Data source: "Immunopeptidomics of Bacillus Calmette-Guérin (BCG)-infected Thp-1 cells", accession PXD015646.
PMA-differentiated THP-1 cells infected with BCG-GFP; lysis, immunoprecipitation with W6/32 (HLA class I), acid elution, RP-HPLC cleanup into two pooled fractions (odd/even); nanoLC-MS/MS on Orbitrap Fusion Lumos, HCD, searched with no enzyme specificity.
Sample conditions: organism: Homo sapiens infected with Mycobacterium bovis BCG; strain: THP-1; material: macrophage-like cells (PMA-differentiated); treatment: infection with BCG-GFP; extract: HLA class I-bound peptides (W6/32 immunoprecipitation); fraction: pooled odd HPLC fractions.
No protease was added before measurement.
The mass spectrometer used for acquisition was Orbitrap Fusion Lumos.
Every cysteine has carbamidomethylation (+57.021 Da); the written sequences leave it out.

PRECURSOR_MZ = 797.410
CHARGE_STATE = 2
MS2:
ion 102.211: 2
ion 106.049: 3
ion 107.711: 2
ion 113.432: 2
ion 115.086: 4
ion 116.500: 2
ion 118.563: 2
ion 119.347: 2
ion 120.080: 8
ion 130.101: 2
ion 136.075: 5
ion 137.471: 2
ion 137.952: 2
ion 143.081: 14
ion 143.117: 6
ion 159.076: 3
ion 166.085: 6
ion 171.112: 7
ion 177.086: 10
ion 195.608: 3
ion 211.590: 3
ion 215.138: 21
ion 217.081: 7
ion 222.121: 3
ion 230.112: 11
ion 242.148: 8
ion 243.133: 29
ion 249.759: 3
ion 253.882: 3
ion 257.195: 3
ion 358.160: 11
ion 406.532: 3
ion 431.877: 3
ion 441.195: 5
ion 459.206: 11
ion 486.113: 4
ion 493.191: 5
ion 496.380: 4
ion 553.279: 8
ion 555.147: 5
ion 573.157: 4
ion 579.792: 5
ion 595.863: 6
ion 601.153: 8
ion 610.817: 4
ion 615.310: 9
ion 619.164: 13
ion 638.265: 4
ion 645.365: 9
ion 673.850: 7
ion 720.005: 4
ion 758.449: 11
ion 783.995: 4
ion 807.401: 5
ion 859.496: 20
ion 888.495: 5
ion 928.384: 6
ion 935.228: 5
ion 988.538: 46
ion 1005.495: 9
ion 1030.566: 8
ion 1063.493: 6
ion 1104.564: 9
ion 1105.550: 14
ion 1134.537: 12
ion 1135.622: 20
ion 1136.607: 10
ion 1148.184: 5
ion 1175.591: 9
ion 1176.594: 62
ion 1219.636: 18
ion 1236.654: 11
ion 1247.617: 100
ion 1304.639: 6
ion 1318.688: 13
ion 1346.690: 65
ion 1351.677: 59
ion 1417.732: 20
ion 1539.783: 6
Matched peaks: b11 1247.617; b12 1346.690; b10 1176.594; y13 1351.677; y10 988.538; b2 243.133; a2 215.138; y9 859.496; b13 1417.732; y12-NH3 1219.636; int. AA 143.081; b9 1105.550; a12 1318.688; y12 1236.654; b4 459.206; y8 758.449; y3-H2O 230.112; b3 358.160; y2 177.086; b11-H2O^2 615.310; y7 645.365; int. AAV 242.148; Imm-F 120.080; b9^2 553.279; int. DT 217.081; b12^2 673.850; int. AV 171.112; int. AV-CO 143.117; b10-H2O^2 579.792; b4-H2O 441.195; int. EDTF 493.191; int. AA-CO 115.086; y2-H2O 159.076; y1 106.049
Peptide: IEDTFETLRAAVAAS
Probability: 99%
PTMs: none
Elemental formula: C69H112N18O25
Theoretical neutral mass: 1592.8046 Da
Intensity explained: 73%
Bond coverage: 13 of 14
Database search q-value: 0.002
Order not shown by the fragments: I1-E2